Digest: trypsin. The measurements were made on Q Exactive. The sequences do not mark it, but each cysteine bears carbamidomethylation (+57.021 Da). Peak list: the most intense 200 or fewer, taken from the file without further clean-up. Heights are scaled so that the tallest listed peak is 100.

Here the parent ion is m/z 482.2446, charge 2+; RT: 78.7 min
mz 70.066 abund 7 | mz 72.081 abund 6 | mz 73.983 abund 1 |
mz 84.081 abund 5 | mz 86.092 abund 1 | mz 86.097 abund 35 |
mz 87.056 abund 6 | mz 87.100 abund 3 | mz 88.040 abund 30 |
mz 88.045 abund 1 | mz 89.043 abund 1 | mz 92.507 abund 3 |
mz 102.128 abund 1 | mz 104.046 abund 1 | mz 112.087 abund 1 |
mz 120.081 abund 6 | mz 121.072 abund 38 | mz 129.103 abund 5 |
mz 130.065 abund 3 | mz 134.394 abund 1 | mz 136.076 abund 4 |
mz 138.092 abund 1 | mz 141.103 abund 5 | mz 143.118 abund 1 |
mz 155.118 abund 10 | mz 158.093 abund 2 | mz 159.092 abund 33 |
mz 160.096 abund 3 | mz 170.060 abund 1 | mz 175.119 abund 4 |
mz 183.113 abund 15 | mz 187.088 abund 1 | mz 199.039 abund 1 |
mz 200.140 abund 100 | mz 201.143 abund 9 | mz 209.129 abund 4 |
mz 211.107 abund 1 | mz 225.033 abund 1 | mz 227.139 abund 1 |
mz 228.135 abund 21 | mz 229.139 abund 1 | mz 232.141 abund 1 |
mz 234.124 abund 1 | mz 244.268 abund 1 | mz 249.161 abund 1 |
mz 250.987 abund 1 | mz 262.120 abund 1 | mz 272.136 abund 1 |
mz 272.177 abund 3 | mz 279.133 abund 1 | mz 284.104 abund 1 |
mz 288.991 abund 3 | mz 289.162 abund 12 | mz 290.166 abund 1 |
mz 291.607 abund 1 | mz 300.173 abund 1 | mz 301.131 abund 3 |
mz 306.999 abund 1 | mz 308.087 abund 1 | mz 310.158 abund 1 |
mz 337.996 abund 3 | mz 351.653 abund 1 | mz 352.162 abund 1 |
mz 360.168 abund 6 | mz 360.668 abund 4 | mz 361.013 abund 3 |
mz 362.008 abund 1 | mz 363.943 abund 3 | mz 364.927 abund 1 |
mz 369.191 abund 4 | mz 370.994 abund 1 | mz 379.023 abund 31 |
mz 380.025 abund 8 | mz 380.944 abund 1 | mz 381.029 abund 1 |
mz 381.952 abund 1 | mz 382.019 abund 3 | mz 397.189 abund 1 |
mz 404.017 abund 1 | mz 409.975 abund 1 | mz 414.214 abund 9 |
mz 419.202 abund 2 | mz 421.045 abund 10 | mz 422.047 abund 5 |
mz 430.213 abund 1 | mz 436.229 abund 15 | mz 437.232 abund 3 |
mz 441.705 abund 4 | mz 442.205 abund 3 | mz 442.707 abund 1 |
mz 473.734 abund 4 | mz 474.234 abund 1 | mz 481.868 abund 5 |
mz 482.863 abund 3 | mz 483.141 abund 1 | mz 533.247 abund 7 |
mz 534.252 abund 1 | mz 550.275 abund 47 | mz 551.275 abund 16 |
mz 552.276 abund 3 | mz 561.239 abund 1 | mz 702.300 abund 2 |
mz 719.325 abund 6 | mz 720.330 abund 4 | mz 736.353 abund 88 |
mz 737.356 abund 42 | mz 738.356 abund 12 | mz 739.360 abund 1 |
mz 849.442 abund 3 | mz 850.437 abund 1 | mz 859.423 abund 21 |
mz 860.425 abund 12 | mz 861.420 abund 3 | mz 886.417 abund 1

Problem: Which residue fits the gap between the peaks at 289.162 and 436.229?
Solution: Between the peaks lies a gap of 147.067, matching phenylalanine (F), for which the residue mass is 147.068.

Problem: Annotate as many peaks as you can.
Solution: 200.14: a2 | 736.35: y6 | 550.28: y5 | 737.36: y6 isotope | 86.10: imm L/I | 159.09: imm W | 228.14: b2 | 551.28: y5 isotope | 436.23: y4 | 289.16: y3 | 738.36: y6 2nd isotope | 201.14: a2 isotope | 414.21: b3 | 533.25: y5-NH3 | 360.17: y6-NH3 2+ | 120.08: imm F | 87.06: a1 | 719.33: y6-NH3 | 175.12: y1 | 360.67: y6-NH3 2+ isotope | 473.73: p-NH3 2+ | 720.33: y6-NH3 isotope | 437.23: y4 isotope | 552.28: y5 2nd isotope | 301.13: WN internal | 160.10: imm W isotope | 272.18: LW-CO internal | 87.10: imm L/I isotope | 849.44: y7 | 419.20: y4-NH3 | 158.09: y1-NH3 | 534.25: y5-NH3 isotope | 300.17: LW internal | 474.23: p-NH3 2+ isotope | 229.14: b2 isotope | 232.14: y2 | 290.17: y3 isotope | 112.09: imm R-NH3 | 739.36: y6 3rd isotope | 262.12: NF internal | 211.11: b2-NH3 | 397.19: b3-NH3 | 272.14: y3-NH3 | 234.12: NF-CO internal

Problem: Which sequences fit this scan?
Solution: NLWNFGGR
Confidence in the match: secure

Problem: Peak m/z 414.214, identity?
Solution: The ion b3 gives the peak at m/z 414.214; it corresponds to the first 3 residues (NLW), charge 1+.